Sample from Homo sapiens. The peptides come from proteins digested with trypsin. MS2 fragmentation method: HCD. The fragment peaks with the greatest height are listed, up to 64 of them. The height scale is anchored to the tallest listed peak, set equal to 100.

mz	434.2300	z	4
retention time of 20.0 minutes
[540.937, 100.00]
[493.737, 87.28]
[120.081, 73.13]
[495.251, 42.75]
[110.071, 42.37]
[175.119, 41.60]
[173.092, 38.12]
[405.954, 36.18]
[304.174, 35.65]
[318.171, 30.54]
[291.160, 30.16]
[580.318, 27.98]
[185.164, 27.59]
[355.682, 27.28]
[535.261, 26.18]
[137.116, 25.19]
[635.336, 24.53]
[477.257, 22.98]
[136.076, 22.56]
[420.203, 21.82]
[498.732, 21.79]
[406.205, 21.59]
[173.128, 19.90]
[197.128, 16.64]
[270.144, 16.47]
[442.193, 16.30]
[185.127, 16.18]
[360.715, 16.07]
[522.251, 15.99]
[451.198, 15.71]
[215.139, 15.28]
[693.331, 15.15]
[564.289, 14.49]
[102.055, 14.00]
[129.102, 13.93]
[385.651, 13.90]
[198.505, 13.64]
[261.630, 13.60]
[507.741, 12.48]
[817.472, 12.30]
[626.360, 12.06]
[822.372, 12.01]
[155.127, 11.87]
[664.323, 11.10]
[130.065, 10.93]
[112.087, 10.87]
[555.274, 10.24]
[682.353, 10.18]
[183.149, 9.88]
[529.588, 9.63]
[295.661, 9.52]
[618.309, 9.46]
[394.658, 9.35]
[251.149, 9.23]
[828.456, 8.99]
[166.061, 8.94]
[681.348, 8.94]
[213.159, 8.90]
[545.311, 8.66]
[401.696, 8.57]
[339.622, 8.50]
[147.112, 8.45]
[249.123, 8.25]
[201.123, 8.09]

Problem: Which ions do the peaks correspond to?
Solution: 175.119 -> y1+; 291.160 -> y4++; 355.682 -> y5++; 420.203 -> y6++; 493.737 -> y7++; 664.323 -> y10++; 495.251 -> y11+++; 540.937 -> y12+++; 405.954 -> y12++++; 251.149 -> b2+; 635.336 -> b5+; 318.171 -> b5++; 477.257 -> y3-NH3+; 564.289 -> y4-NH3+; 693.331 -> y5-NH3+; 822.372 -> y6-NH3+; 618.309 -> b5-NH3+; 522.251 -> internal HRNN; 102.055 -> imm E; 110.071 -> imm H; 112.087 -> imm R-NH3; 120.081 -> imm F; 136.076 -> imm Y; 406.205 -> y12++++ 13C

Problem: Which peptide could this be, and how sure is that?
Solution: LHRNNIFEESYRR (0.90)